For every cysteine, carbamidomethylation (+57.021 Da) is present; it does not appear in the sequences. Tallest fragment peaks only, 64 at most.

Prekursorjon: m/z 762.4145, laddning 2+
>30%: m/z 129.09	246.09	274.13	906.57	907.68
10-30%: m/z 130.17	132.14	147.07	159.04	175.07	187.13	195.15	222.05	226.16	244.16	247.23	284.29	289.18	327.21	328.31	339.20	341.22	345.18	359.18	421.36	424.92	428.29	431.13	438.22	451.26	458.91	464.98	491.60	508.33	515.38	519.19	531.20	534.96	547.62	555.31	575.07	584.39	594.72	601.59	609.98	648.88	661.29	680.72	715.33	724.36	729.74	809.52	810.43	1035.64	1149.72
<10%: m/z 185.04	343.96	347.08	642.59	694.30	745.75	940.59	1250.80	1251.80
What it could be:
#1 SWTDKPPQPQIVK, probability 0.99
PTMs: none
Molecular formula: C70H110N18O20
Theoretical neutral mass: 1522.8144 Da
Precursor error: +0.0 ppm
Share of listed intensity explained: 43%
Backbone bonds with an ion: 7 of 12
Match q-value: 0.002
From protein: Dipeptidyl-peptidase V (FOXG_00292, A0A0J9WFY3)
Protein's organism: Fusarium oxysporum
Observed mass: 1522.814 Da
Order not fixed by the main ion series: S1-W2, D4-K5, P7-Q8, P9-Q10, I11-V12
Fragment matches: 129.09 is y1-H2O+ | 147.07 is y1+ | 159.04 is imm(W) | 246.09 is a2+ | 274.13 is b2+ | 341.22 is y3-H2O+ | 359.18 is y3+ | 584.39 is y5+ | 715.33 is b6+ | 809.52 is y7+ | 810.43 is y7+ isotope | 906.57 is y8+ | 907.68 is y8+ isotope | 940.59 is b8+ | 1149.72 is y10+ | 1250.80 is y11+ | 1251.80 is y11+ isotope

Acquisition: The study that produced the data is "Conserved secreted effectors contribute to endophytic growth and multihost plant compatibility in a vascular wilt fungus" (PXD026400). The sample was obtained from Fusarium oxysporum f. sp. lycopersici 4287. Experimental condition: strain: 4287; extract: secreted proteins, 3 kDa cutoff concentrate, in-gel trypsin digest. The proteins had been digested by trypsin. Data acquired on LTQ Orbitrap Elite. Low-resolution MS/MS; allow 0.5 m/z on fragment masses.